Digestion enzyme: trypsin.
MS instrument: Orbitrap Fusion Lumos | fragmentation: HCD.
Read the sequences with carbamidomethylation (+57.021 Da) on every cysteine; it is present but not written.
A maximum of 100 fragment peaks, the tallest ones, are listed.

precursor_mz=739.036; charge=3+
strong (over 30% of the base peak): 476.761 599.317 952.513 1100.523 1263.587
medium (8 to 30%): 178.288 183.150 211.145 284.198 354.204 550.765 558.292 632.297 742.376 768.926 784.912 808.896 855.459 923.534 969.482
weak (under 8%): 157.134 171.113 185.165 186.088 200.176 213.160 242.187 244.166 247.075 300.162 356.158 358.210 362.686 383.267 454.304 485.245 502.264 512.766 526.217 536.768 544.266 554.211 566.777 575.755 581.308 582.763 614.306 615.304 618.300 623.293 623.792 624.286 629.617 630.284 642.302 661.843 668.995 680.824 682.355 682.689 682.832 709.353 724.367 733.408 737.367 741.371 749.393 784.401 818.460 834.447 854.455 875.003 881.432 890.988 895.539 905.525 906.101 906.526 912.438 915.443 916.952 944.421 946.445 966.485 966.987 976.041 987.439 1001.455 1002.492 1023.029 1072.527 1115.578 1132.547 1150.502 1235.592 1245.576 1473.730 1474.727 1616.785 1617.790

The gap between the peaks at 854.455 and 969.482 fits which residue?
The residue matching the gap of 115.027 is aspartate (D), residue mass 115.027.

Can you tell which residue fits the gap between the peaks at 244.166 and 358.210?
Spacing 114.044 -> asparagine (N), residue mass 114.043.

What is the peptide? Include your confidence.
1. GQYGHVVIDMYPLE(me)PGSNPK | high

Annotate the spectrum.
183.15 int. PL-CO, 185.17 int. VI-CO, 186.09 b_2, 211.15 int. PL, 213.16 int. VI, 244.17 y_2, 247.08 int. DM, 300.16 y_6 2+, 354.20 int. PLE(me), 356.16 int. PGSN, 358.21 y_3, 362.69 y_7-H2O 2+, 476.76 y_9 2+, 485.25 b_9 2+, 502.26 y_5, 550.77 b_10 2+, 558.29 y_10 2+, 581.31 y_6-H2O, 599.32 y_6, 614.31 a_6, 615.30 y_11-NH3 2+, 623.29 b_11-H2O 2+, 623.79 b_11-H2O 2+ isotope, 624.29 b_6-H2O, 632.30 b_11 2+, 642.30 b_6, 680.82 b_12 2+, 724.37 y_7-H2O, 737.37 b_13 2+, 741.37 b_7, 742.38 y_7, 808.90 b_14 2+, 854.46 b_8, 855.46 y_8, 952.51 y_9, 969.48 b_9, 1072.53 a_10, 1100.52 b_10, 1115.58 y_10, 1235.59 a_11, 1245.58 b_11-H2O, 1263.59 b_11, 1473.73 b_13, 1474.73 y_13, 1616.79 b_14, 1617.79 b_14 isotope

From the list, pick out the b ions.
b2, b6, b7, b8, b9, b10, b11, b12, b13 and b14.

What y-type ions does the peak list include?
y2, y3, y5, y6, y7, y8, y9, y10 and y13.

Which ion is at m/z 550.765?
That's b_10 2+ at m/z 550.765, in other words the first 10 residues (GQYGHVVIDM), charge 2+.